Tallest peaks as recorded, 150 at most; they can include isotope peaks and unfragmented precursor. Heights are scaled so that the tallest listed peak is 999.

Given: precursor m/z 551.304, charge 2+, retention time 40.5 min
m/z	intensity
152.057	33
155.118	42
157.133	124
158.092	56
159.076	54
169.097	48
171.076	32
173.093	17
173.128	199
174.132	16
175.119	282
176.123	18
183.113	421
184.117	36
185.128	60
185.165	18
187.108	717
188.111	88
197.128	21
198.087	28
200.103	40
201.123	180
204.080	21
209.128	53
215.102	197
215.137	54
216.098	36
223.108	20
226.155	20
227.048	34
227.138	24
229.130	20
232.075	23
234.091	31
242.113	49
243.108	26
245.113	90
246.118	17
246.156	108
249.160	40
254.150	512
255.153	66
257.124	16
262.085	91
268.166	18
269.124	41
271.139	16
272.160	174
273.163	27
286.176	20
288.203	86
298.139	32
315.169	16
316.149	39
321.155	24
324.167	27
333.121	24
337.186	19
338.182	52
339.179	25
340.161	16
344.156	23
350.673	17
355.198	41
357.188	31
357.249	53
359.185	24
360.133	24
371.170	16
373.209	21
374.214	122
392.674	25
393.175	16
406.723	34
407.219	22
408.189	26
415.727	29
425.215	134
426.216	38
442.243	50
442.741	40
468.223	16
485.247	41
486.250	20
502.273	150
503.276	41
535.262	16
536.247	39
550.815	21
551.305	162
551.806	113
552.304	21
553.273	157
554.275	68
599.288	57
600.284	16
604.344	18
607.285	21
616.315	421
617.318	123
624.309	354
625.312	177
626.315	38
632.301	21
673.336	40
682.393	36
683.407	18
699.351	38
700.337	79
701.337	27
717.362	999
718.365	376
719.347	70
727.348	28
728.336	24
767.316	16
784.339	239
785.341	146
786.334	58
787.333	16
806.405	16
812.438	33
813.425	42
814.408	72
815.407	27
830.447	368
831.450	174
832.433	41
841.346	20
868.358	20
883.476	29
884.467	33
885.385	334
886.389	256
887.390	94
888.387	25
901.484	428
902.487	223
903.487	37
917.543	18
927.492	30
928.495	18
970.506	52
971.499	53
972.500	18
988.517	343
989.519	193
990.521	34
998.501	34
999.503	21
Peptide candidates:
1) LSALTNQQAR [99%]
Elemental formula: C45H80N16O16
Theoretical neutral mass: 1100.5938 Da
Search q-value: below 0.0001
From protein: DNA-binding response regulator, LuxR family (SPO1507, Q5LTA7)
Position in protein: 161-170
Order not shown by the fragments: none
Explained peaks:
| m/z | ion |
|---|---|
| 157.133 | internal AL-CO |
| 158.092 | y1-NH3 |
| 159.076 | internal SA |
| 173.128 | a2 |
| 174.132 | a2 isotope |
| 175.119 | y1 |
| 176.123 | y1 isotope |
| 183.113 | b2-H2O |
| 184.117 | b2-H2O isotope |
| 185.128 | internal AL |
| 197.128 | internal LT-H2O |
| 198.087 | internal TN-H2O |
| 200.103 | internal QA |
| 201.123 | b2 |
| 215.137 | internal LT |
| 216.098 | internal TN |
| 229.130 | y2-NH3 |
| 243.108 | internal NQ |
| 246.156 | y2 |
| 254.150 | b3-H2O |
| 255.153 | b3-H2O isotope |
| 257.124 | internal QQ |
| 268.166 | internal ALT-H2O |
| 272.160 | b3 |
| 273.163 | b3 isotope |
| 286.176 | internal ALT |
| 344.156 | internal TNQ |
| 350.673 | y6-NH3++ |
| 357.188 | y3-NH3 |
| 359.185 | y6++ |
| 371.170 | internal NQQ |
| 373.209 | internal SALT |
| 374.214 | y3 |
| 406.723 | y7-H2O++ |
| 415.727 | y7++ |
| 442.243 | y8-H2O++ |
| 442.741 | y8-H2O++ isotope |
| 485.247 | y4-NH3 |
| 486.250 | y4-NH3 isotope |
| 502.273 | y4 |
| 503.276 | y4 isotope |
| 551.305 | precursor++ |
| 551.806 | precursor++ isotope |
| 552.304 | precursor++ 2nd isotope |
| 599.288 | y5-NH3 |
| 616.315 | y5 |
| 617.318 | y5 isotope |
| 699.351 | y6-H2O |
| 700.337 | y6-NH3 |
| 701.337 | y6-NH3 isotope |
| 717.362 | y6 |
| 718.365 | y6 isotope |
| 812.438 | y7-H2O |
| 813.425 | y7-NH3 |
| 830.447 | y7 |
| 831.450 | y7 isotope |
| 883.476 | y8-H2O |
| 901.484 | y8 |
| 902.487 | y8 isotope |
| 903.487 | y8 2nd isotope |
| 927.492 | b9 |
| 928.495 | b9 isotope |
| 970.506 | y9-H2O |
| 988.517 | y9 |
| 989.519 | y9 isotope |
| 990.521 | y9 2nd isotope |
Probable second peptide in the scan: DVTC[+57.0215]AQSYR (2+, m/z 550.24): b2 215.102, b3 316.149, y2 338.182, y3 425.215, y4 553.273, y5 624.309, y6 784.339, y7 885.385

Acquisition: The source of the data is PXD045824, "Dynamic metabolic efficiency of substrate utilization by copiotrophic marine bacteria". Species listed for the study: Alteromonas macleodii and Ruegeria pomeroyi DSS-3. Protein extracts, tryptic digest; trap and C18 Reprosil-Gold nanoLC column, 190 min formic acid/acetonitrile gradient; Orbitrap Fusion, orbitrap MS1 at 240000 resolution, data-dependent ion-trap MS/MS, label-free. Experimental condition: strain: DSS-3; material: cells; medium: glucose + acetate. The peptides come from proteins digested with trypsin. The spectra were recorded on Orbitrap Fusion.